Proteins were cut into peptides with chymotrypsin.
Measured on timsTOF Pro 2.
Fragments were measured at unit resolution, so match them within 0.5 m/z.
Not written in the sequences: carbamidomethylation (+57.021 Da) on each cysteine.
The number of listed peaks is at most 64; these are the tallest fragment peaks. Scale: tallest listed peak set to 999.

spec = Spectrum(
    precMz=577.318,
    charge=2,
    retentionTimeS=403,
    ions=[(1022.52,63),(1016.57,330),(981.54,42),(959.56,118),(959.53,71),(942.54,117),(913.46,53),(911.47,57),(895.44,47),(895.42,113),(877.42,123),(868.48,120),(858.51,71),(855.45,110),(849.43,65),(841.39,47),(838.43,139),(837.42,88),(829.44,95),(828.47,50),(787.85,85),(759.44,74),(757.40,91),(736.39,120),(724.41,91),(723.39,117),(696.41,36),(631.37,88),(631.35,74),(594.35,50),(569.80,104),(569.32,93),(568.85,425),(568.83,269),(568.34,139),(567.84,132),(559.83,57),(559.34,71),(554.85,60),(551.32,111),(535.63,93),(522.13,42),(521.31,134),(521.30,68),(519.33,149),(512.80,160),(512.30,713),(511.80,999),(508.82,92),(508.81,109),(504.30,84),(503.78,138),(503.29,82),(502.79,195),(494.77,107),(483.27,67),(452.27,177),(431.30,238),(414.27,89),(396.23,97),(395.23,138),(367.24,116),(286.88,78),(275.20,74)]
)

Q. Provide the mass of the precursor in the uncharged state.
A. The calculation (m/z − 1.00728) × 2 returns 1152.621 Da.

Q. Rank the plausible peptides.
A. HGTVKAENGKL
Confidence: near certain, 99%

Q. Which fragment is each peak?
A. 511.80 (b10++), 1016.57 (y10), 431.30 (y4), 568.34 (precursor-H2O++), 395.23 (b4), 877.42 (b9-NH3), 959.56 (y9), 723.39 (b7), 942.54 (y9-NH3), 367.24 (a4), 508.81 (y10++), 414.27 (y4-NH3), 631.37 (y6), 837.42 (b8), 759.44 (y7), 858.51 (y8), 1022.52 (b10), 594.35 (b6), 841.39 (y8-NH3)

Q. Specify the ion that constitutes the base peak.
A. The peak at m/z 511.80 comes from b10++, that is, the first 10 residues (HGTVKAENGK), charge 2+.

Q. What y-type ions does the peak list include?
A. y4, y6, y7, y8, y9 and y10.

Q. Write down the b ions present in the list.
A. b4, b6, b7, b8 and b10.

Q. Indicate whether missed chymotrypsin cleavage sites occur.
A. No site was missed.